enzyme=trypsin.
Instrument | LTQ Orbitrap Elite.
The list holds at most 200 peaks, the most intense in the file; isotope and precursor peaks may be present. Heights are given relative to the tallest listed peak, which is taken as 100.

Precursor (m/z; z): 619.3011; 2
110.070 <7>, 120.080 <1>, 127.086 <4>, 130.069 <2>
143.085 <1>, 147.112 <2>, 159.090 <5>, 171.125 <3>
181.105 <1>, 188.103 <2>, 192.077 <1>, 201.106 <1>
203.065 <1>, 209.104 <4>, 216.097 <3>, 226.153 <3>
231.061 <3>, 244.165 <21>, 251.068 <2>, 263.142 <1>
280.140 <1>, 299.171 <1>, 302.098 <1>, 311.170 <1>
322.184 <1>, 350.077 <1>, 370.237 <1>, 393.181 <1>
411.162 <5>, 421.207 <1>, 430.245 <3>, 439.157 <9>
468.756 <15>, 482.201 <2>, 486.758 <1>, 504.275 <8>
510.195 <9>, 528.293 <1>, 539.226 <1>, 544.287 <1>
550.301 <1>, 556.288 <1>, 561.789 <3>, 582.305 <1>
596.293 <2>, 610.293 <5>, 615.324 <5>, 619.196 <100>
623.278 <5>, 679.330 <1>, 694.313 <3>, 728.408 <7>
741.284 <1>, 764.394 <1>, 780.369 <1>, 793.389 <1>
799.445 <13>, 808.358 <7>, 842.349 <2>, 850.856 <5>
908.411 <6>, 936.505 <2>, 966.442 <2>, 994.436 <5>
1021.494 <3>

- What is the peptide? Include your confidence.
  DDAHAIANWPK
Estimated probability: 0.99

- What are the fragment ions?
  244.165 (y2), 468.756 (y8^2), 799.445 (y7), 510.195 (b5), 439.157 (b4), 504.275 (y9^2), 728.408 (y6), 110.070 (immonium H), 808.358 (b8), 610.293 (precursor-H2O^2), 411.162 (a4), 994.436 (b9), 615.324 (y5), 623.278 (b6), 159.090 (immonium W), 209.104 (int(AH)), 226.153 (y2-H2O), 694.313 (b7), 430.245 (y3), 561.789 (y10^2), 231.061 (b2), 966.442 (a9), 147.112 (y1), 936.505 (y8), 482.201 (a5), 544.287 (y4), 280.140 (int(AHA)), 302.098 (b3), 203.065 (a2), 299.171 (int(IAN))

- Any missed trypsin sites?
  The peptide contains none.